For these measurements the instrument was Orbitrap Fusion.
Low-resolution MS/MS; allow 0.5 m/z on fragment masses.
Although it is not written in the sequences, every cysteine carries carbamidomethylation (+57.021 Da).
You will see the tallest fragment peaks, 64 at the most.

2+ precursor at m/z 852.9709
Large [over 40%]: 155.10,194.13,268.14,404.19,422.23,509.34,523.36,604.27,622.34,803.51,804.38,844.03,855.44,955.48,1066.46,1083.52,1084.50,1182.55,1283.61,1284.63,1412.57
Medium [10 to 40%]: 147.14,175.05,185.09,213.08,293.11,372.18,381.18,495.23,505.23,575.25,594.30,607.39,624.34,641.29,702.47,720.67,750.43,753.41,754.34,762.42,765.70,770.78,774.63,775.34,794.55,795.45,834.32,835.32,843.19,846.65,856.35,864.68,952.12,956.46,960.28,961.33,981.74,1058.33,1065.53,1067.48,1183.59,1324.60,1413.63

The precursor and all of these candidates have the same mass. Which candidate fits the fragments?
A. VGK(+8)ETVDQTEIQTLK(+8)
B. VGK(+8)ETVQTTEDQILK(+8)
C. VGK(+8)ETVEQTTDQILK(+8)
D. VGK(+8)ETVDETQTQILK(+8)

B (VGK(+8)ETVQTTEDQILK(+8)). Matching the b and y ions to the spectrum gives 12 for A, 20 for B, 16 for C and 15 for D.

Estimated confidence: secure, 99%
Peak identities:
y8 955.48
y11 1283.61
y9 1083.52
b4 422.23
y11 iso1 1284.63
y14(2+) 803.51
y10 1182.55
y2 268.14
prec-18(2+) 844.03
y12 1412.57
b6 622.34
b5 523.36
b6-18 604.27
y1 155.10
y9 iso1 1084.50
y4 509.34
b4-18 404.19
y10 iso1 1183.59
y12 iso1 1413.63
y5 624.34
y6 753.41
y8 iso1 956.46
b7 750.43
y14-18(2+) 794.55
b12 1324.60
y9-18 1065.53
b8-17 834.32
y13(2+) 775.34
a6 594.30
y5-17 607.39
b3 293.11
b5-18 505.23
y3 381.18
a5 495.23